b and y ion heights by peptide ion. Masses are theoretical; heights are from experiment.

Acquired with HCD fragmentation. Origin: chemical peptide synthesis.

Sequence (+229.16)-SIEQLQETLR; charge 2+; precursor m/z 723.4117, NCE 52
175.119 999 y1
288.203 190 y2
317.202 939 b1
389.251 160 y3
430.286 519 b2
518.293 40 y4
559.329 799 b3
646.352 30 y5
687.387 569 b4
759.436 20 y6
800.472 70 b5
887.495 30 y7
928.530 20 b6

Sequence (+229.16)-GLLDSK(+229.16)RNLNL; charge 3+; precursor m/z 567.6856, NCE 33
132.102 20 y1
246.145 20 y2
400.276 40 b2
513.360 30 b3
536.842 110 b6++
537.335 999 y7++
594.849 20 y8++
614.893 20 b7++
628.387 450 b4
651.391 20 y9++
707.933 30 y10++
715.419 20 b5
728.456 10 b9++

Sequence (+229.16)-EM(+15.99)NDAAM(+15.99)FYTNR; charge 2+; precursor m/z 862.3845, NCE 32
175.119 716 y1
289.162 224 y2
359.213 820 b1
390.210 164 y3
506.248 104 b2
553.273 194 y4
620.291 75 b3
700.341 253 y5
735.318 701 b4
806.355 224 b5
847.377 60 y6
877.392 388 b6
918.414 89 y7
989.451 999 y8
1024.428 224 b7
1104.478 45 y9
1171.496 104 b8
1218.521 119 y10
1334.559 75 b9
1365.556 45 y11

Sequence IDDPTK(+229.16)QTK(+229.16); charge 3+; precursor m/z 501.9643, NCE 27
229.118 250 b2
344.145 290 b3
376.276 480 y1
450.255 280 b6++
477.323 460 y2
481.824 250 y4++
514.285 90 b7++
532.347 300 y5++
580.874 999 y6++
605.382 569 y3
638.387 679 y7++
695.901 589 y8++

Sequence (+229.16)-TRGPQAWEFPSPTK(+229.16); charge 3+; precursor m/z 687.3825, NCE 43
244.163 60 b2++
287.692 290 y3++
321.200 110 b4++
331.218 60 b1
376.276 869 y1
379.734 10 y5++
385.230 280 b5++
420.748 270 b6++
477.323 549 y2
487.319 190 b2
513.788 340 b7++
544.340 40 b3
574.376 999 y3
578.309 490 b8++
641.393 50 b4
651.843 50 b9++
661.408 410 y4
758.461 320 y5
769.452 80 b5
840.489 160 b6
905.529 50 y6
1026.568 70 b7
1155.611 140 b8

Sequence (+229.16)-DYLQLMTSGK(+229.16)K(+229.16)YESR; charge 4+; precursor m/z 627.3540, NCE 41
175.119 250 y1
262.151 579 y2
345.197 609 b1
391.194 40 y3
442.603 10 y7+++
456.261 10 y5++
471.614 30 y8+++
505.296 30 y9+++
508.260 999 b2
548.976 50 y10+++
554.257 40 y4
586.671 30 y11+++
621.345 749 b3
629.357 40 y12+++
651.720 10 b11+++
663.401 50 y7++
667.052 20 y13+++
706.917 100 y8++
721.406 110 y14+++
749.088 50 b13+++
749.403 669 b4
757.441 260 y9++
778.099 80 b14+++
822.961 190 y10++
862.487 160 b5
879.503 110 y11++
911.515 10 y5
943.532 50 y12++
993.528 30 b6
1000.074 10 y13++

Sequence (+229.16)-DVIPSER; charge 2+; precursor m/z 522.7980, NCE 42
175.119 999 y1
304.162 57 y2
345.197 590 b1
391.194 23 y3
444.266 976 b2
488.246 363 y4
557.350 897 b3
601.330 102 y5
654.402 23 b4
700.399 443 y6
741.434 91 b5
870.477 68 b6